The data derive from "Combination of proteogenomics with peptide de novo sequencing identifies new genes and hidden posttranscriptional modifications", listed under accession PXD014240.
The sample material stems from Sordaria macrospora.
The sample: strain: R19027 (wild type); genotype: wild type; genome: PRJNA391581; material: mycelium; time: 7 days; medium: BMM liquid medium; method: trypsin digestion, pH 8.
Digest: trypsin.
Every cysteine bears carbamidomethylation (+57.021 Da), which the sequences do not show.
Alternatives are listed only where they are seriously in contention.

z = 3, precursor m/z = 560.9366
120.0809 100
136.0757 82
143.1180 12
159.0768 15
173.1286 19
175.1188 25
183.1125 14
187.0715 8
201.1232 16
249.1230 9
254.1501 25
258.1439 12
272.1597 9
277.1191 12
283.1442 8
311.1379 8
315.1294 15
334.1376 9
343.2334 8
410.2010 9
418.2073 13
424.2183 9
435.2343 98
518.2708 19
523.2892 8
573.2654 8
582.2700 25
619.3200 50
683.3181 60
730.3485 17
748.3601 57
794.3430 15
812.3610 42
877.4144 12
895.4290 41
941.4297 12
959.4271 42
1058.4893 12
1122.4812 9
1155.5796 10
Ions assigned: y1 +R (175.1188), y3 +PY (435.2343), y4 +M[Oxidation] (582.2700), y5 +T (683.3181), y6 +E (812.3610), y7 +F (959.4271), y8 +Y (1122.4812), b2 +IS (201.1232), b3 +A (272.1597), y3-NH3 (418.2073), y4-CH4SO (518.2708), y5-CH4SO (619.3200), y6-CH4SO (748.3601), y6-H2O (794.3430), y7-CH4SO (895.4290), y8-CH4SO (1058.4893), b2-H2O (183.1125), b3-H2O (254.1501), a2 (173.1286), internal-SA (159.0768), internal-FE-CO (249.1230), internal-SAV (258.1439), internal-FE (277.1191), internal-YF-CO (283.1442), internal-YF (311.1379), imm F (120.0809), imm Y (136.0757)
Suggested sequence: ISAVSTYFETM[Oxidation]PYR
P(correct): 99%
Mods: oxidation on M11 | Elemental formula: C76H113N17O24S | Calculated monoisotopic mass: 1679.7865 Da | Intensity explained: 86% | Bonds covered: 9 of 13 | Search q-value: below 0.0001 | Stretches of unproven order: I1-S2, V4-T6, P12-Y13